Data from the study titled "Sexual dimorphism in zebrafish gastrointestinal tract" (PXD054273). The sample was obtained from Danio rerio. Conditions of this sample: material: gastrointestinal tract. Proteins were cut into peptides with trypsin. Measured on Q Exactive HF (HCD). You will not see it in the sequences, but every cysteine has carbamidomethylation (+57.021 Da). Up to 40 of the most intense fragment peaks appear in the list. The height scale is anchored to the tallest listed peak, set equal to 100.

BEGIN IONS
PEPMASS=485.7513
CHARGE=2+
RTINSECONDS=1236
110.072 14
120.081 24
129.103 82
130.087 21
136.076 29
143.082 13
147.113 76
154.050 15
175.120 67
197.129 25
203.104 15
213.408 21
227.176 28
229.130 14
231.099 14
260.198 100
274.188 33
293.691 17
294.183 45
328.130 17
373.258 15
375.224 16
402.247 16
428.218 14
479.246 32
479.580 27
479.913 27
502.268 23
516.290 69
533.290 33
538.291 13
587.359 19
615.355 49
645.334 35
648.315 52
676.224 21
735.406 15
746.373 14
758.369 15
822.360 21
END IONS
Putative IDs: {"[Gln->pyro-Glu]-QLTENQVR": "about even", "[Gln->pyro-Glu]-QITENQVR": "less likely"}
The I/L forms fit the peaks equally well.
Annotated peaks (best match):
175.120 y_1
197.129 a_2
274.188 y_2
402.247 y_3
516.290 y_4
645.334 y_5